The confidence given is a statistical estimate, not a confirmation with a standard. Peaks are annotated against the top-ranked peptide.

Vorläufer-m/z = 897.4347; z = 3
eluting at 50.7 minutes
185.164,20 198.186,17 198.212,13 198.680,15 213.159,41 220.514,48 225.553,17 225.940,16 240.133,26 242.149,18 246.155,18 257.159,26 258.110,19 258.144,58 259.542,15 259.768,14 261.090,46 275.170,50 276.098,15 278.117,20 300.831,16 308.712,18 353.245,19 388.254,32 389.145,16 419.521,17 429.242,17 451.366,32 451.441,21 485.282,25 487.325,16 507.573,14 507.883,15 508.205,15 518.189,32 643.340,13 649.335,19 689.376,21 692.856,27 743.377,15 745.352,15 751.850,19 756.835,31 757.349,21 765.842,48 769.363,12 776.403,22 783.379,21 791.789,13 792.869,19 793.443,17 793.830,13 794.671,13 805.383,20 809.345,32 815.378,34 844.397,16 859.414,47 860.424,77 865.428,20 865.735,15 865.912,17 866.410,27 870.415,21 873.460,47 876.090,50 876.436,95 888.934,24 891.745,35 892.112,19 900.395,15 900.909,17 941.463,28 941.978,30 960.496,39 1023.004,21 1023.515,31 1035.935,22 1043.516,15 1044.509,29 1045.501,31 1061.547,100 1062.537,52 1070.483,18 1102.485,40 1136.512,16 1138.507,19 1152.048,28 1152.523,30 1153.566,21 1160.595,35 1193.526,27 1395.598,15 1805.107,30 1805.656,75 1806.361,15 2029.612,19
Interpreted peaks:
- 257.159: y2-H2O
- 258.144: y2-NH3
- 261.090: b2
- 275.170: y2
- 388.254: y3
- 389.145: b3
- 487.325: y4
- 518.189: b4
- 649.335: y12++
- 689.376: y6
- 692.856: y13++
- 745.352: b6-CH4SO
- 756.835: b13-H2O++
- 765.842: b13++
- 776.403: y7
- 809.345: b6
- 815.378: b14++
- 865.912: b15++
- 866.410: b15++ iso1
- 873.460: y8
- 891.745: parent-NH3+++
- 900.395: b16-H2O++
- 900.909: b16-NH3++
- 941.463: y18++
- 960.496: y9
- 1023.004: y19++
- 1043.516: y10-H2O
- 1044.509: y10-NH3
- 1061.547: y10
- 1102.485: b20++
- 1160.595: y11
- 1193.526: b10
Assignment: [Acetyl]-AM[Oxidation]QEKYPTEGISHVTSPSSDVIQK, 0.99
Modified residues: acetylation on the N-terminus and oxidation on M2; Molecular formula: C115H184N30O42S; Monoisotopic mass: 2689.2905 Da; Mass error: -3.1 ppm; Cleavages seen: 17 of 23; Order not fixed by the main ion series: A1-M2, P7-G10, S19-D20, Q23-K24

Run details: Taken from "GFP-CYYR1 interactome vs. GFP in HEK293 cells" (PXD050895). Taxon: Homo sapiens. Conditions of this sample: strain: HEK293; material: cell lysate; extract: GFP-Trap affinity pull-down. For digestion, trypsin was used. Recorded with HCD fragmentation (instrument: Q Exactive HF-X).